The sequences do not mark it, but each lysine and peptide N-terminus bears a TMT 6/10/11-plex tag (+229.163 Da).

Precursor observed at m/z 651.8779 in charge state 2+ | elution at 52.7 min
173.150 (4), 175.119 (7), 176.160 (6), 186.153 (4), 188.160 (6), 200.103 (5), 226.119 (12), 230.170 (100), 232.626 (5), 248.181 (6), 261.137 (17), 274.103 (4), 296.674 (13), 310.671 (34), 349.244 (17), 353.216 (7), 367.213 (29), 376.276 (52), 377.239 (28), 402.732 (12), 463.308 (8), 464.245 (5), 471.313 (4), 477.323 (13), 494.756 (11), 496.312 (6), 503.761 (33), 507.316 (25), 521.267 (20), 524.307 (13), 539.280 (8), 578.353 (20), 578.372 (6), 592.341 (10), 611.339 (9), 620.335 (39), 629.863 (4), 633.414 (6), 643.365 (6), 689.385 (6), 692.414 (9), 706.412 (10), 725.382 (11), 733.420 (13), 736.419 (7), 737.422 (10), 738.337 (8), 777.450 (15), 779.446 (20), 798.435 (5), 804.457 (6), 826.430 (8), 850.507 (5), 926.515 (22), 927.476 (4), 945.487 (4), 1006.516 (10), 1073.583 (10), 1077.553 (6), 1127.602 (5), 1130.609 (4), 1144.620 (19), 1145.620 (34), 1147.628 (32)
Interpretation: FFSNTTK (very high)
PTMs: only the fixed ones
Monoisotopic mass: 1301.7385 Da
Precursor error: +2.1 ppm
Cleavages seen: 6 of 6
Annotated peaks: 230.170: tag ion; 349.244: a1; 376.276: y1; 377.239: b1; 477.323: y2; 496.312: a2; 524.307: b2; 578.372: y3; 611.339: b3; 643.365: parent-NH3²⁺; 692.414: y4; 725.382: b4; 779.446: y5; 798.435: a5; 826.430: b5; 926.515: y6; 927.476: b6

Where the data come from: Species of origin: Drosophila melanogaster. Conditions of this sample: run type: fraction series; strain: w1118; material: thorax (skeletal muscle), male; mixed conditions: age 1 week and 8 weeks; fraction: 14. The protease here was trypsin. For these measurements the instrument was Orbitrap Fusion and fragmentation was done by HCD.